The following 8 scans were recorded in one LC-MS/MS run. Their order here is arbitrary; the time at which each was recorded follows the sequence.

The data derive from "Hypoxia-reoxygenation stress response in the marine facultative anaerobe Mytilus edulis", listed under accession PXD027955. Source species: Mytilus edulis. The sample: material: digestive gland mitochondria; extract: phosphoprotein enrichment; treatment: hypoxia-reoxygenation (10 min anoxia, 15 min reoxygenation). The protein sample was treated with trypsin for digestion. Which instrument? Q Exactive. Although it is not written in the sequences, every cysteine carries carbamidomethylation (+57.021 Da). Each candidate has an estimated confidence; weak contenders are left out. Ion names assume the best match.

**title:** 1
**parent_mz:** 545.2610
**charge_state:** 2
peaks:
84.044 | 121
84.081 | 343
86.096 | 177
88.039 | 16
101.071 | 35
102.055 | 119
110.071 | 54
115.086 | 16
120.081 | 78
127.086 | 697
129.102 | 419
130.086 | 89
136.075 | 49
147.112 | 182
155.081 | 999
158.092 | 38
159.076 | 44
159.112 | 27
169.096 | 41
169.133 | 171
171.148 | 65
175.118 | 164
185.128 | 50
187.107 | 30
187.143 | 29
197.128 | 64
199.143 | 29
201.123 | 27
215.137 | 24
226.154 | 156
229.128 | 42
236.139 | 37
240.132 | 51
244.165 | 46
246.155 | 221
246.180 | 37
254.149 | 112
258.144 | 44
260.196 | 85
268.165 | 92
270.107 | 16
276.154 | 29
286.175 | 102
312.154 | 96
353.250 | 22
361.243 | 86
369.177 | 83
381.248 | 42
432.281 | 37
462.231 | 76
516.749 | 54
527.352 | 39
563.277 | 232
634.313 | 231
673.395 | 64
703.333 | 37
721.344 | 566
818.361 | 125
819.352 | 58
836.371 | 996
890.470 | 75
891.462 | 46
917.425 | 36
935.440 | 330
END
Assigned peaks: b2 at 155.081, y8 at 836.371, a2 at 127.086, y7 at 721.344, y9 at 935.440, y5 at 563.277, y6 at 634.313, y2 at 246.155, int. PV-CO at 169.133, y1 at 175.118, a3 at 226.154, y8-H2O at 818.361, imm(E-H2O) at 84.044, imm(E) at 102.055, b3 at 254.149, int. PVD at 312.154, b4 at 369.177, y4 at 462.231, int. PV at 197.128, y8-NH3 at 819.352, y10^2+ at 516.749, int. SA at 159.076, y2-NH3 at 229.128, y1-NH3 at 158.092, y7-H2O at 703.333, b3-H2O at 236.139, y9-H2O at 917.425, imm(D) at 88.039
Suggested sequence: GPVDSATSEAR
ID confidence: near certain
Not ruled out: none in contention
Retention time: 33.1 min

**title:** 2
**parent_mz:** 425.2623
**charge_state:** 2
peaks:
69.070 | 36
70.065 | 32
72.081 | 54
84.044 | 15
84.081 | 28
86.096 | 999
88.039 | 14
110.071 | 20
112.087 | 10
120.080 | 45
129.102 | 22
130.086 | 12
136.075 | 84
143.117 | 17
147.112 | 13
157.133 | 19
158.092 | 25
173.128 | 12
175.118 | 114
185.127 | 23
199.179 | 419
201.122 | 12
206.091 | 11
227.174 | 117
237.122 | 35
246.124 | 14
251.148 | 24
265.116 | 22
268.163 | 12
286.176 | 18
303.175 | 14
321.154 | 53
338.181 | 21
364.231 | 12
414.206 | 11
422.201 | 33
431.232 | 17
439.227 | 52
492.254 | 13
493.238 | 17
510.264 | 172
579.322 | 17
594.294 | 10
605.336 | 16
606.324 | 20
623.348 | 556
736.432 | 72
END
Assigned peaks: imm(L/I) at 86.096, y5 at 623.348, a2 at 199.179, y4 at 510.264, b2 at 227.174, y1 at 175.118, imm(Y) at 136.075, y6 at 736.432, y2-NH3 at 321.154, y3 at 439.227, int. TY-CO at 237.122, y3-NH3 at 422.201, y1-NH3 at 158.092, int. LA at 185.127, int. TY at 265.116, y2 at 338.181, y5-NH3 at 606.324, int. LA-CO at 157.133, int. LAT at 286.176, y4-NH3 at 493.238, y5-H2O at 605.336, y5-H2O^2+ at 303.175, y4-H2O at 492.254, int. LAT-H2O at 268.163, imm(R-NH3) at 112.087
Suggested sequence: IILATYR
ID confidence: near certain
Not ruled out: none in contention
Retention time: 55.7 min

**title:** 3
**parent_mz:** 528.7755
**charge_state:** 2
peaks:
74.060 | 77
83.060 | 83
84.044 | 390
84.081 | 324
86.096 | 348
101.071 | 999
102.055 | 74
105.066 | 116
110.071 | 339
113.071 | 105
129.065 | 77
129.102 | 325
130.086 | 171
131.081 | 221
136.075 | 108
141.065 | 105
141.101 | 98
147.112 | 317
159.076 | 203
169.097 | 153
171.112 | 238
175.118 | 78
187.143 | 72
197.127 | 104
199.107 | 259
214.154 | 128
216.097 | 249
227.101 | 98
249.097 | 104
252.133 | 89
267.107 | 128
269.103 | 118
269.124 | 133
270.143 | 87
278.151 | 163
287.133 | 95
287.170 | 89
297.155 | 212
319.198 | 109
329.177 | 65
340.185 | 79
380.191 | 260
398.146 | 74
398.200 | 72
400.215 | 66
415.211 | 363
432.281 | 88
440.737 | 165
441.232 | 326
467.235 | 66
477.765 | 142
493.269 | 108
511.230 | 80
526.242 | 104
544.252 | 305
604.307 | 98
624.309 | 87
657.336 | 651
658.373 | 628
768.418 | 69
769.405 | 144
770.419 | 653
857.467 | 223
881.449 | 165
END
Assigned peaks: imm(Q) at 101.071, y6 at 770.419, y5 at 657.336, imm(E-H2O) at 84.044, y3 at 415.211, imm(L/I) at 86.096, imm(H) at 110.071, y7-NH3^2+ at 441.232, y1-H2O at 129.102, imm(K-NH3) at 84.081, y1 at 147.112, y4 at 544.252, int. LEH at 380.191, int. SQ at 216.097, a2 at 131.081, b2 at 159.076, y1-NH3 at 130.086, y7-H2O^2+ at 440.737, y7-NH3 at 881.449, y2 at 278.151, b3-H2O at 269.124, int. EH at 267.107, int. HM at 269.103, b2-H2O at 141.065, int. EH-H2O at 249.097, y4-H2O at 526.242, b3 at 287.133, int. LEHM at 511.230, imm(E) at 102.055, int. EHM at 398.146, b4 at 400.215
Suggested sequence: ASQILEHMK
ID confidence: very likely
Not ruled out: none in contention
Retention time: 31.3 min

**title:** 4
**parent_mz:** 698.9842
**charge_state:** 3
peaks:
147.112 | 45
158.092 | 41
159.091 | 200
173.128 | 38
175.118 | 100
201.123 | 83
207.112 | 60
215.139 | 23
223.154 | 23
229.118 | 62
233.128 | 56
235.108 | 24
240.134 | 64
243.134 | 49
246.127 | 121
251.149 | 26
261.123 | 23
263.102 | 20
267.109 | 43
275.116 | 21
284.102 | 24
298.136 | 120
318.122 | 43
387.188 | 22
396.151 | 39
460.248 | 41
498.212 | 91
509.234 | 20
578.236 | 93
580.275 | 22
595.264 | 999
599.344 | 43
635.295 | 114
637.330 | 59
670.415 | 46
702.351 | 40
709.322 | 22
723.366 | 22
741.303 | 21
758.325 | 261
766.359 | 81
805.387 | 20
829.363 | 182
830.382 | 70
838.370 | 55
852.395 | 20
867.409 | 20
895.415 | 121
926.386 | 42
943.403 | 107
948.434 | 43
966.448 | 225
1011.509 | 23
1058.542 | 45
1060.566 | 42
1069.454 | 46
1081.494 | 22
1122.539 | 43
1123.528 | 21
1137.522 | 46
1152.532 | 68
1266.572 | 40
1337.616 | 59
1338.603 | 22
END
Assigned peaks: y4 at 595.264, y5 at 758.325, b9 at 966.448, imm(W) at 159.091, y6 at 829.363, b8 at 895.415, y4^2+ at 298.136, y7 at 943.403, y1 at 175.118, y4-NH3 at 578.236, y3 at 498.212, int. SL at 201.123, b10 at 1152.532, b3-H2O at 240.134, int. AY-CO at 207.112, b6 at 637.330, b12 at 1337.616, int. YP-CO at 233.128, int. LE at 243.134, int. HE at 267.109, b9-H2O at 948.434, y2-NH3 at 318.122, y7-NH3 at 926.386, y1-NH3 at 158.092, b11 at 1266.572, int. HEE at 396.151, int. SL-CO at 173.128, int. IH at 251.149, int. AY at 235.108, int. LE-CO at 215.139, int. IH-CO at 223.154, int. YP at 261.123, b4 at 387.188, y5-NH3 at 741.303, int. EIHE at 509.234
Suggested sequence: GSLEIHEEAWNAYPYCR
ID confidence: near certain
Not ruled out: none in contention
Retention time: 87.4 min

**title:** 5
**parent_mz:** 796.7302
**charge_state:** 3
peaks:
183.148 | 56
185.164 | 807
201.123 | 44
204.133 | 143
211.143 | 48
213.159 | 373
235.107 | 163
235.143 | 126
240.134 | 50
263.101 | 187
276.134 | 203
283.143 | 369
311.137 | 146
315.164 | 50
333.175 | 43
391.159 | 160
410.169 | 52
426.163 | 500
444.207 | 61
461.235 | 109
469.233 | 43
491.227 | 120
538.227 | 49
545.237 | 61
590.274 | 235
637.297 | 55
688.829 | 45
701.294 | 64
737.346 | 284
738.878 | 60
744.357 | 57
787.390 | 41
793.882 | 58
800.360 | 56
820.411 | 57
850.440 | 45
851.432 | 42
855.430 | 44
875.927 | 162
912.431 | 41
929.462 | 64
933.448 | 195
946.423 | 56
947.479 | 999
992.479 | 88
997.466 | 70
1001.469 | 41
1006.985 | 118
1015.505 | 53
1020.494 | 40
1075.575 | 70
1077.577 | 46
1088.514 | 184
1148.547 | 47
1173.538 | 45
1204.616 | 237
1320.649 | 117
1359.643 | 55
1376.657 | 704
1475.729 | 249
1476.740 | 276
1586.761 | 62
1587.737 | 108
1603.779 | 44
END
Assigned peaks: y8 at 947.479, a2 at 185.164, y12 at 1376.657, int. YFD at 426.163, b2 at 213.159, int. YF-CO at 283.143, y6 at 737.346, y13 isotope at 1476.740, y13 at 1475.729, y10 at 1204.616, y5 at 590.274, int. FQ at 276.134, y16^2+ at 933.448, int. FD at 263.101, y18^2+ at 1088.514, int. FD-CO at 235.107, y15^2+ at 875.927, int. DFQ at 391.159, int. YF at 311.137, y2 at 204.133, y17^2+ at 1006.985, y4 at 461.235, y9 at 1075.575, y8-H2O at 929.462, y14-NH3 at 1586.761, y4-NH3 at 444.207, y14-NH3^2+ at 793.882, int. PLFEQE at 744.357, int. PL-CO at 183.148, y12-NH3 at 1359.643, int. FDF at 410.169, y3-H2O at 315.164, int. FDFQ at 538.227, int. PL at 211.143, y12^2+ at 688.829, y7 at 850.440, y14 at 1603.779, y3 at 333.175
Suggested sequence: IVYFDFQVGDEKPLFEQEGK
ID confidence: near certain
Not ruled out: none in contention
Retention time: 124.8 min

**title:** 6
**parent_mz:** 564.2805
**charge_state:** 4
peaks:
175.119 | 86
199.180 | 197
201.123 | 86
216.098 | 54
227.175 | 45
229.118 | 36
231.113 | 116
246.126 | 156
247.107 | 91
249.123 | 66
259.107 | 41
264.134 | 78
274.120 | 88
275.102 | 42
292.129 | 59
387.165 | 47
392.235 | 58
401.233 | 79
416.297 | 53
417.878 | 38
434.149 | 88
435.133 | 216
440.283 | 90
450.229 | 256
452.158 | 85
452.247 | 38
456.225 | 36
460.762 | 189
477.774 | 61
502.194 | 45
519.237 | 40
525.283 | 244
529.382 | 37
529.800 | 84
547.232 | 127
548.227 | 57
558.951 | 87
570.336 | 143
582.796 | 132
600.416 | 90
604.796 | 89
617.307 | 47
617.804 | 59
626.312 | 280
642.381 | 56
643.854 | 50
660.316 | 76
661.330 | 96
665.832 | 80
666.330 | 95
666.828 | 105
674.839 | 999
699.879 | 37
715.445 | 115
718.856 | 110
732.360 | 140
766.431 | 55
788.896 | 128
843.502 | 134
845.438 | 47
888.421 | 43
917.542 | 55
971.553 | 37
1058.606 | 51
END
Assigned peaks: y12^2+ at 674.839, y11^2+ at 626.312, y12^3+ at 450.229, y9^2+ at 525.283, b3-NH3 at 435.133, int. II-CO at 199.180, y8^2+ at 460.762, y5 at 570.336, y10^2+ at 582.796, y14^2+ at 788.896, b4-H2O at 547.232, y12-NH3^2+ isotope at 666.828, y12-NH3^2+ at 666.330, b3-H2O at 434.149, b2-H2O at 274.120, int. LD-CO at 201.123, y1 at 175.119, b3 at 452.158, y12-H2O^2+ at 665.832, a2 at 264.134, b5-H2O at 660.316, y11-NH3^2+ at 617.804, b2 at 292.129, y7^2+ at 392.235, y7-NH3 at 766.431, y15^2+ at 845.438, y11-H2O^2+ at 617.307, int. II at 227.175, b7-H2O at 888.421, b2-NH3 at 275.102, y11^3+ at 417.878, y8-NH3^2+ at 452.247, int. LD at 229.118
Suggested sequence: QYCIILDPSDEHGRPQLGR
ID confidence: near certain
Not ruled out: none in contention
Retention time: 77.1 min

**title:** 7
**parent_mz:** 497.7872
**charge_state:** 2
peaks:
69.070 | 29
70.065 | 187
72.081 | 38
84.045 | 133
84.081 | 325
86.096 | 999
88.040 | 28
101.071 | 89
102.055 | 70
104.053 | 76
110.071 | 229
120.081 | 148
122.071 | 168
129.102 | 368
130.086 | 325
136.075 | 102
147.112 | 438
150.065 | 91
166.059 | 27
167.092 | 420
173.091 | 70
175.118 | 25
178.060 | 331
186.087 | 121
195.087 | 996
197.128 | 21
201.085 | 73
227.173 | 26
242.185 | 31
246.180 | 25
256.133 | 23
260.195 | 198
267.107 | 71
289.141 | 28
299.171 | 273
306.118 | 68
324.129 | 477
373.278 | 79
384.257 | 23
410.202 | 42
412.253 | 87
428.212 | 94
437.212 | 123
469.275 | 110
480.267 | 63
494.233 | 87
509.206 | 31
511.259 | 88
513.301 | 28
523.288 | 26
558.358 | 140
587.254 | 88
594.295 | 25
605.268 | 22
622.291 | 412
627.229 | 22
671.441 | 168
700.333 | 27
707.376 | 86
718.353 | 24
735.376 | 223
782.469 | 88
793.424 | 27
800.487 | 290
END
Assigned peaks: imm(L/I) at 86.096, b2 at 195.087, b3 at 324.129, y1 at 147.112, a2 at 167.092, b6 at 622.291, y1-H2O at 129.102, imm(K-NH3) at 84.081, y1-NH3 at 130.086, y7 at 800.487, int. IGQ at 299.171, imm(H) at 110.071, b7 at 735.376, y2 at 260.195, y6 at 671.441, y5 at 558.358, imm(E-H2O) at 84.045, b4 at 437.212, int. GQ at 186.087, y8^2+ at 469.275, int. EIGQ at 428.212, imm(Q) at 101.071, y7-H2O at 782.469, int. IGQI at 412.253, b5 at 494.233, a7 at 707.376, y3 at 373.278, int. HE at 267.107, imm(E) at 102.055, b3-H2O at 306.118, y2-H2O at 242.185, int. II at 227.173, a6 at 594.295, b7-NH3 at 718.353, b6-NH3 at 605.268
Suggested sequence: GHEIGQIIK
ID confidence: near certain
Not ruled out: none in contention
Retention time: 34.8 min

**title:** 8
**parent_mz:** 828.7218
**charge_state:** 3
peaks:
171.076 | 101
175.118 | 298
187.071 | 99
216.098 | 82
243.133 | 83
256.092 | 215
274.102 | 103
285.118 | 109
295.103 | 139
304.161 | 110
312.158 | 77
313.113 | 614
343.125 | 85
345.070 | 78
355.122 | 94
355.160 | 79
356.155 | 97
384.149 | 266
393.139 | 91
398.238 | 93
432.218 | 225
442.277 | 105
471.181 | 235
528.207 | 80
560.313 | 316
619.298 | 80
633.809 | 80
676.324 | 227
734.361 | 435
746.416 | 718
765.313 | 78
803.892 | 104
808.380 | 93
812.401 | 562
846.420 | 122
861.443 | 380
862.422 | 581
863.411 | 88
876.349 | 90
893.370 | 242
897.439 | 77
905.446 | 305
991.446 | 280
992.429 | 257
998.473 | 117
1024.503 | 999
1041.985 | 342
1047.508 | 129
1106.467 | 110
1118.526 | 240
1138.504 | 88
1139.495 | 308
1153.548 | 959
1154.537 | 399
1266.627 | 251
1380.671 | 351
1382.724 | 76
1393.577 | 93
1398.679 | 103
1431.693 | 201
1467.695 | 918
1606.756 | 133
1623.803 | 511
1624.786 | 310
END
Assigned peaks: y8 at 1024.503, y9 at 1153.548, y12 at 1467.695, y6 at 746.416, b4-H2O at 313.113, y14^2+ at 812.401, y14 at 1623.803, y12^2+ at 734.361, y7 at 861.443, y11 at 1380.671, y19^2+ at 1041.985, y4 at 560.313, y16^2+ at 905.446, y1 at 175.118, b5-H2O at 384.149, y10 at 1266.627, b6-H2O at 471.181, y3 at 432.218, b3-H2O at 256.092, y14-NH3 at 1606.756, y18^2+ at 998.473, y2 at 304.161, y14-NH3^2+ at 803.892, b3 at 274.102, b2 at 187.071, int. LE at 243.133, int. SGA at 216.098, y10^2+ at 633.809, b7-H2O at 528.207
Suggested sequence: EGSGASGESVGVSNLEYDSVKQER
ID confidence: near certain
Not ruled out: none in contention
Likely co-fragmented peptide: YTDGNDEWGDTVER/2 at m/z 828.84, with y5 at 619.298, y6 at 676.324, y8 at 991.446, y9 at 1106.467
Retention time: 68.6 min